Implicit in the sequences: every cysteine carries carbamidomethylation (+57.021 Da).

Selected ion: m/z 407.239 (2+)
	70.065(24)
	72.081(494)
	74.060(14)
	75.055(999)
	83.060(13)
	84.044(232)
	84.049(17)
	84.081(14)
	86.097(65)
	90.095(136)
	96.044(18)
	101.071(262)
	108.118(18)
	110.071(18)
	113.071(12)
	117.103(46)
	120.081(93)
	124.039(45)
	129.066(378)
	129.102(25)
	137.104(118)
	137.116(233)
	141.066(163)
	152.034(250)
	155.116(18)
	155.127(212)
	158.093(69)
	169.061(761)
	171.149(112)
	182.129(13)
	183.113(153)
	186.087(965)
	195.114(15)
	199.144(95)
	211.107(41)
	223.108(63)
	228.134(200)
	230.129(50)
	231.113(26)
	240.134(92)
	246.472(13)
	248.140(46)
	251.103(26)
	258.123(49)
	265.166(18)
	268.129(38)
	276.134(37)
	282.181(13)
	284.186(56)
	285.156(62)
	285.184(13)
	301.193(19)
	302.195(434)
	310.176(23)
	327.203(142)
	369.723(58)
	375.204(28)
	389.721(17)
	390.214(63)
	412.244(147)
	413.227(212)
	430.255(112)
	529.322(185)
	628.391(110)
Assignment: GQVVQFK(+8)
Estimated probability: 0.99
Also possible: n/a
Monoisotopic mass: 812.4636 Da
Intensity explained: 63%
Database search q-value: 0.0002
Protein match: Lipoamide acyltransferase component of branched-chain alpha-keto acid dehydrogenase complex, mitochondrial (DBT, P11182)
Location: 62-68
What each peak is: imm(V) at 72.081, imm(Q-NH3) at 84.044, imm(Q) at 101.071, imm(F) at 120.081, y1-H2O at 137.116, y1 at 155.127, a2 at 158.093, b2-NH3 at 169.061, internal VV-CO at 171.149, b2 at 186.087, internal VV at 199.144, internal QV at 228.134, internal QF-CO at 248.140, y4²⁺ at 265.166, b3-NH3 at 268.129, internal QF at 276.134, y2-H2O at 284.186, b3 at 285.156, y2 at 302.195, internal QVV at 327.203, internal VQF at 375.204, y3-H2O at 412.244, y3-NH3 at 413.227, y3 at 430.255, y4 at 529.322, y5 at 628.391

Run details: Sampled organism(s): Homo sapiens. Recorded for this sample: strain: HEK293; material: cells; extract: streptavidin pulldown; silac mix: light naive cells vs heavy SBP-tagged eIF4A1-expressing cells. The sample was digested using trypsin. The mass spectrometer was Q Exactive.